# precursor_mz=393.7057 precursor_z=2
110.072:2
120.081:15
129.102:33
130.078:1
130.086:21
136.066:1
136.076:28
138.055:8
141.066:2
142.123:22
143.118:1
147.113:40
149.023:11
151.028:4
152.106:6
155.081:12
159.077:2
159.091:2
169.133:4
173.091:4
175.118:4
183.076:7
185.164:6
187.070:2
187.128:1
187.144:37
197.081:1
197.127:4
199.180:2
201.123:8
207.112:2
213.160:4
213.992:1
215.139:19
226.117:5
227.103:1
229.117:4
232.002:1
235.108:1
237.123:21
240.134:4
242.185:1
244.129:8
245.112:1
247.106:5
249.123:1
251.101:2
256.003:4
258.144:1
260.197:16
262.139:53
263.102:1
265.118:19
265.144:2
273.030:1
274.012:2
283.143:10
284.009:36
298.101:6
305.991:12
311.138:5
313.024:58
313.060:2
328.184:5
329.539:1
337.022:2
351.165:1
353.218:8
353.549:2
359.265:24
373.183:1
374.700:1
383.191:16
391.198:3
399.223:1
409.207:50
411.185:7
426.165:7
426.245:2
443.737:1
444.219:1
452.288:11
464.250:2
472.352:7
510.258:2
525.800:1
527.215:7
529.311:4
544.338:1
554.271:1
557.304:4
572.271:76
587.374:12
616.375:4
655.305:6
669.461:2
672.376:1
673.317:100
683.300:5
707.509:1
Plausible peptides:
1) ITYFDK, probability 95%
PTMs: none | Monoisotopic mass: 785.3960 Da | Error: +1.1 ppm | Intensity explained: 58% | Cleavages seen: 5 of 5 | Residues whose order the peaks leave open: none
What each peak is: 120.081 is imm(F); 129.102 is y_1-18; 130.086 is y_1-17; 136.076 is imm(Y); 147.113 is y_1; 187.144 is a_2; 197.127 is b_2-18; 215.139 is b_2; 235.108 is FD-28 internal; 237.123 is TY-28 internal; 244.129 is y_2-18; 245.112 is y_2-17; 247.106 is TY-18 internal; 262.139 is y_2; 263.102 is FD internal; 265.118 is TY internal; 283.143 is YF-28 internal; 311.138 is YF internal; 391.198 is y_3-18; 409.207 is y_3; 426.165 is YFD internal; 527.215 is TYFD internal; 572.271 is y_4; 655.305 is y_5-18; 673.317 is y_5

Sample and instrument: Organism: Homo sapiens. Digest: trypsin. Ions fragmented via HCD.